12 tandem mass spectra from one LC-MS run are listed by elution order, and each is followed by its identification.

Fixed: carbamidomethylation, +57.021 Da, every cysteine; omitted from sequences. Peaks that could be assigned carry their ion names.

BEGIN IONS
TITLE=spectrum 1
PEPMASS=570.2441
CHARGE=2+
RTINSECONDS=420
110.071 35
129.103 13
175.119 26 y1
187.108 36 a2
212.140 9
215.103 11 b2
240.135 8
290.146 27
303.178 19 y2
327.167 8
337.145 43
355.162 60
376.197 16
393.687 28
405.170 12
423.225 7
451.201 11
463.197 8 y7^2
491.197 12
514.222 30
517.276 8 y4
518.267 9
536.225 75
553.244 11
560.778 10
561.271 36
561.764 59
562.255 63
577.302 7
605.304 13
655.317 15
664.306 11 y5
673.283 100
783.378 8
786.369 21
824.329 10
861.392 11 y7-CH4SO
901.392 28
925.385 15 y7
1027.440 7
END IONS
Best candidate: DVTCM(+15.99)VDQR
How sure: firm, 99%
Alternatives: nothing close

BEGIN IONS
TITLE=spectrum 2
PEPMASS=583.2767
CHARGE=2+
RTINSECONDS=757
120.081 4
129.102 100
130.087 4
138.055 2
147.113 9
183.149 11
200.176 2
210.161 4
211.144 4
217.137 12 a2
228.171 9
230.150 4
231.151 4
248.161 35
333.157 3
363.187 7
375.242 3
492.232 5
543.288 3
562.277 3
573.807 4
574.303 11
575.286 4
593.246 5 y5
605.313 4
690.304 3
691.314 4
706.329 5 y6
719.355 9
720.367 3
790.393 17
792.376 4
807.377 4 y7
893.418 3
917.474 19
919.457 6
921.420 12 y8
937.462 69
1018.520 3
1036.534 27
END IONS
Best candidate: MINTLCSNGR
How sure: good, 90%
Alternatives: nothing close
Another precursor seems to contribute: KVFANLEDTK [z=2] - y1 147.11, b2 228.17, y2 248.16, y3 363.19, b3 375.24, y4 492.23, y5 605.31, y6 719.36, y7 790.39, b8 917.47, y8 937.46, b9 1018.52, y9 1036.53

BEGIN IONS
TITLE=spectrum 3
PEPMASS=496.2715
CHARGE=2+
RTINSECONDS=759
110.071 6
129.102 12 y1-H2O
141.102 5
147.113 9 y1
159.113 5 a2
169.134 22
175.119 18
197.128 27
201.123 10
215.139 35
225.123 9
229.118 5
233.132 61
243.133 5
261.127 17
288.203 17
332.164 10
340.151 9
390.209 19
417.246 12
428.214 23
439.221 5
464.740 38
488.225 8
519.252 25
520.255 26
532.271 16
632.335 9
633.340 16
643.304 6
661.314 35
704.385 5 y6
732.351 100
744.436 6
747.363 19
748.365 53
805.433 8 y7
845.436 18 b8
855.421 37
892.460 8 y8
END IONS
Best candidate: VSTLEDTVK
How sure: good, 90%
Alternatives: nothing close
Another precursor seems to contribute: M(+15.99)LAEDELR [z=2] - y1 175.12, b2 261.13, y2 288.20, b3 332.16, y3 417.25, y4 532.27, y5 661.31, y6 732.35

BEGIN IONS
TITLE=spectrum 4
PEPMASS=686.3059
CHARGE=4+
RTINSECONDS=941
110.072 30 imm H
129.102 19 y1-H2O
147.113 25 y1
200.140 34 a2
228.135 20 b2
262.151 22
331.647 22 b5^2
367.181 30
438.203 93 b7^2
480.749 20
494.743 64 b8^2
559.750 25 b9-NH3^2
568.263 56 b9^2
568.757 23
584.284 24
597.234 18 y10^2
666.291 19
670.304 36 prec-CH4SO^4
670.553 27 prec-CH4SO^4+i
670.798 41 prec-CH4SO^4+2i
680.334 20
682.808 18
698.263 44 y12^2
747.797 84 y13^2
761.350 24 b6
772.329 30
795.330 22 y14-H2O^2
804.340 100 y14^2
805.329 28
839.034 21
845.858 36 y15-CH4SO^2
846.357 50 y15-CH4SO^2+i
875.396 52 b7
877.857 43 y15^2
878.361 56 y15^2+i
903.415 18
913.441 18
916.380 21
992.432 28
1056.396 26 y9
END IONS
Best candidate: NLHHCVNLM(+15.99)IVSDHGM(+15.99)EEASCEK
How sure: good, 90%
Alternatives: nothing close

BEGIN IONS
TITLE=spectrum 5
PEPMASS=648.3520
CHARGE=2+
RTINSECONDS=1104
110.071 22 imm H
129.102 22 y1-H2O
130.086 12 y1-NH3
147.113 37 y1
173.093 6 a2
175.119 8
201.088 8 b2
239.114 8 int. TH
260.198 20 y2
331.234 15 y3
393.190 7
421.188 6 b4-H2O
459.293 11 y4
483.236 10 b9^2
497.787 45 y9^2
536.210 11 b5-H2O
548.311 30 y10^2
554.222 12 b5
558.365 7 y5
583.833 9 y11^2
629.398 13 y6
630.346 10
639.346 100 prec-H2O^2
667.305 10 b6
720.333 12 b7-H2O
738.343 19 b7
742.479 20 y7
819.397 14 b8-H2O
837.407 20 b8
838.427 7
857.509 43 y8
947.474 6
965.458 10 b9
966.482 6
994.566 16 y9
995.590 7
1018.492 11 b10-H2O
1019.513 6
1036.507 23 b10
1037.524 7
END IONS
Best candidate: EATHDLAVQALK
How sure: firm, 99%
Alternatives: nothing close

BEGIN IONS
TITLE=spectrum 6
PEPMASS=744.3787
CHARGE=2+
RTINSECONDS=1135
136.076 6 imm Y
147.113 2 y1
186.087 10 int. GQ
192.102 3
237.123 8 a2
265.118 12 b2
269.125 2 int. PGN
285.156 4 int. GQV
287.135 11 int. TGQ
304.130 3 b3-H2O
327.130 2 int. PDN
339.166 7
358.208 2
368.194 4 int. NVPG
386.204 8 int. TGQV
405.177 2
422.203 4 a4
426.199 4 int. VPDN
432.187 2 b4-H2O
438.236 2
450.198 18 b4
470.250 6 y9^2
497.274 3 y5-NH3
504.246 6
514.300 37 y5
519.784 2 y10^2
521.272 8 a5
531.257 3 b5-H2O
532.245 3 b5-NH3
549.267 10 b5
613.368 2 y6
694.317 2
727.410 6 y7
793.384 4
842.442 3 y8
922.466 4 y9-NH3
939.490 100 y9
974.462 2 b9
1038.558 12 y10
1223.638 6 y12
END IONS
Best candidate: YTGQVPDNVPGNVK
How sure: firm, 99%
Alternatives: nothing close

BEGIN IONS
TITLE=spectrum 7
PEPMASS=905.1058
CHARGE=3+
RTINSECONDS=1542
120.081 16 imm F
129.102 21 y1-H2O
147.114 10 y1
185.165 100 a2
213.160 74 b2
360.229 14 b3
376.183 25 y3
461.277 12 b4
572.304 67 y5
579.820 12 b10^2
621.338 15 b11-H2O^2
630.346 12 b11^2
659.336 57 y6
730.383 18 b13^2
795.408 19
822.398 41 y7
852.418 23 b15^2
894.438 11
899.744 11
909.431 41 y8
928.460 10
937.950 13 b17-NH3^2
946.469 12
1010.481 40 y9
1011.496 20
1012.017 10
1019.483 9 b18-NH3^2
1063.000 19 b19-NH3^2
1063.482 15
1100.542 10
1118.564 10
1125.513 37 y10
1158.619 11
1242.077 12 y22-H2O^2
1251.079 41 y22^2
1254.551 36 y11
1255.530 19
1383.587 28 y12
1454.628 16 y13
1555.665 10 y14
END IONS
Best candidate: IVFTKPHYTATAEEDTSYSPVNDK
How sure: firm, 99%
Alternatives: nothing close

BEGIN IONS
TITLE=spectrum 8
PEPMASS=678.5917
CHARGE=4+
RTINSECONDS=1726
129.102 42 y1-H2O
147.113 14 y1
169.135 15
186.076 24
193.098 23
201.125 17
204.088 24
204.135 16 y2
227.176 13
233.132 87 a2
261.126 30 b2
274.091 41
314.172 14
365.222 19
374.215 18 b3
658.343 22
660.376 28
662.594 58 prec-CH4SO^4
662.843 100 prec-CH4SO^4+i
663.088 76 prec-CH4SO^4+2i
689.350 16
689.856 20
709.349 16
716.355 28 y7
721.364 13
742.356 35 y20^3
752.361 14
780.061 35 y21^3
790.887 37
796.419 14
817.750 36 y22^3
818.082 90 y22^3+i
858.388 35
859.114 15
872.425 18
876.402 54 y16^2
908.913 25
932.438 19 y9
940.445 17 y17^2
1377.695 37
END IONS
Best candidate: M(+15.99)LLIVM(+15.99)VKPSKPSCYSEGPTQEGK
How sure: good, 90%
Alternatives: nothing close

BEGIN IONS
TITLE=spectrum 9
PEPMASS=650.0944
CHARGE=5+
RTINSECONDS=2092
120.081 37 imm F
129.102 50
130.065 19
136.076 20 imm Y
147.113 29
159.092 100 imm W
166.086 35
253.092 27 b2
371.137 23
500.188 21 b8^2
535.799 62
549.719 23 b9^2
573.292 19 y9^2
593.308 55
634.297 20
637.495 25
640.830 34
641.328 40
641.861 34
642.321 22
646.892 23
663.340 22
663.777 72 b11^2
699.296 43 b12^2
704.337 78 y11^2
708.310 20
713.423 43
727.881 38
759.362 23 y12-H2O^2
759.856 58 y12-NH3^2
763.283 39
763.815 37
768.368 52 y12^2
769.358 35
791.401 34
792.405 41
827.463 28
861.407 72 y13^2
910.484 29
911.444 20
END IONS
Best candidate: DHM(+15.99)VTM(+15.99)HDVLDAQWQFDHNKDEAYLR
How sure: good, 90%
Alternatives: nothing close

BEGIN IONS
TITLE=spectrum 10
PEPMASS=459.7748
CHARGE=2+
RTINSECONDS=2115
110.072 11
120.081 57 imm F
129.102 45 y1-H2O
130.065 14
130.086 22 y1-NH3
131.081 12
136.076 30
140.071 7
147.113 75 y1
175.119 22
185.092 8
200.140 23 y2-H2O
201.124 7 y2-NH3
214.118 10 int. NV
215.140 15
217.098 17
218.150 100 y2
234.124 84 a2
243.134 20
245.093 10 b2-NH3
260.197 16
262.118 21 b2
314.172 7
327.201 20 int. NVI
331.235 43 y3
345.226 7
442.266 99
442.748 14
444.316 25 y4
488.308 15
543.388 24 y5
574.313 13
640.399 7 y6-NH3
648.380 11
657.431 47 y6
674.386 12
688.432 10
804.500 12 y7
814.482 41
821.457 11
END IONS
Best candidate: NFNVILAK
How sure: firm, 99%
Alternatives: nothing close

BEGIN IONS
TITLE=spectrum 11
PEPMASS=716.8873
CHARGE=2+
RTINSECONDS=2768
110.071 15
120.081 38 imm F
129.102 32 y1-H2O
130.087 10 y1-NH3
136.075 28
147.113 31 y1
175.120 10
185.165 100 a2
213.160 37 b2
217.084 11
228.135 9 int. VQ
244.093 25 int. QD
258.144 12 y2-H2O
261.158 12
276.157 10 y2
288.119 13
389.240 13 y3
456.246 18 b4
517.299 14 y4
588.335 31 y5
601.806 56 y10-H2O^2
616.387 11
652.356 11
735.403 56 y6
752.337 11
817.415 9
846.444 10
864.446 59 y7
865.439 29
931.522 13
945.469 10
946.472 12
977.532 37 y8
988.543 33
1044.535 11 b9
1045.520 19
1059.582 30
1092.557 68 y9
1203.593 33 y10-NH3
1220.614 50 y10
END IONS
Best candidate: LVQDLEFAQIEK
How sure: firm, 99%
Alternatives: nothing close

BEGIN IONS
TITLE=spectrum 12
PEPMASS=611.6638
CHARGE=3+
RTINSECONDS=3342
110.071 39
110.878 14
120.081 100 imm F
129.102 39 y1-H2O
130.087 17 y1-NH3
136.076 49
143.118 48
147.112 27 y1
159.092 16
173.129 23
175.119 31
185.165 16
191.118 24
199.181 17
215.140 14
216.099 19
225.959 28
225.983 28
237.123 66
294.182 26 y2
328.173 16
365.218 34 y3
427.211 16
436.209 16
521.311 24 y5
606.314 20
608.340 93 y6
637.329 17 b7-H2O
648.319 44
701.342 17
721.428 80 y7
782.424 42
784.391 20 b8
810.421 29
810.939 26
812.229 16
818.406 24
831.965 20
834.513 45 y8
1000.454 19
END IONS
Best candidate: VQGGALEESQLISGVAFK
How sure: good, 90%
Alternatives: nothing close

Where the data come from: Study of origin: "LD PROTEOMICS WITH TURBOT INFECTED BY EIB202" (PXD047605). Species sampled: Scophthalmus maximus. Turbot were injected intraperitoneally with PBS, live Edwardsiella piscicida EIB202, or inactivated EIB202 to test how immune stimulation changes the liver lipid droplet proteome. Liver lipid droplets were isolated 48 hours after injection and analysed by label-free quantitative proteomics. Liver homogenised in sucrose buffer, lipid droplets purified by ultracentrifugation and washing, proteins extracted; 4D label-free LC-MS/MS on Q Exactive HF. Recorded for this sample: material: liver lipid droplets; time: 48 hours post-injection; treatment: PBS injection (control). Digestion was done with trypsin. Peptides were fragmented with HCD and the spectra were recorded on Q Exactive HF.